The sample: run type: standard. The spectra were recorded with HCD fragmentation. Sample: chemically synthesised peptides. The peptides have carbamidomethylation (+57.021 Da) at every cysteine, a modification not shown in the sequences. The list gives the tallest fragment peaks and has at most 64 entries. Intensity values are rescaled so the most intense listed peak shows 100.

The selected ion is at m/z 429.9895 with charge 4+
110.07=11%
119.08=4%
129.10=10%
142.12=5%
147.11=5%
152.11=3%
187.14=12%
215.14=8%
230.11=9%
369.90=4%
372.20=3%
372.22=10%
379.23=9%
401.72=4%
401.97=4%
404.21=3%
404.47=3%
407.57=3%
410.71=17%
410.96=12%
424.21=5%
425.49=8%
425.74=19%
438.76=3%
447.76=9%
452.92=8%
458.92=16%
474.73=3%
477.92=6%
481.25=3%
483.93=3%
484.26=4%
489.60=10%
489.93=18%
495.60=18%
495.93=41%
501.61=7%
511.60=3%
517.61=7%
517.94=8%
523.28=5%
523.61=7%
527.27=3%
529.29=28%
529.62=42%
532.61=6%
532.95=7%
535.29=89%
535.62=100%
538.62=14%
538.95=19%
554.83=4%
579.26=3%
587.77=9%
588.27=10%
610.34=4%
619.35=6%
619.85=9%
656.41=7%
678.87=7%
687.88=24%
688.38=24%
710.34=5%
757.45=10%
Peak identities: 535.62 (y14³⁺ M+1); 535.29 (y14³⁺); 688.38 (y12²⁺ M+1); 687.88 (y12²⁺); 425.74 (prec-NH3⁴⁺); 458.92 (y12³⁺); 187.14 (a2); 110.07 (H immonium); 129.10 (y1-H2O); 372.22 (y3); 757.45 (y7); 379.23 (y7²⁺); 447.76 (y8²⁺); 619.85 (y11²⁺ M+1); 215.14 (b2); 425.49 (prec-H2O⁴⁺); 656.41 (y6); 501.61 (y13³⁺); 678.87 (y12-H2O²⁺); 619.35 (y11²⁺); 147.11 (y1); 710.34 (b6); 610.34 (y11-H2O²⁺); 554.83 (y10²⁺); 401.97 (y14⁴⁺ M+1); 401.72 (y14⁴⁺); 438.76 (y8-H2O²⁺)
ID: LTQHETIHTGVKPQK (prob. 0.99)
Modified residues: none
Calculated mass: 1715.9319 Da
Precursor mass error: -1.7 ppm
Neutral mass: 1715.929 Da
Residues whose order the peaks leave open: G10-K12, P13-Q14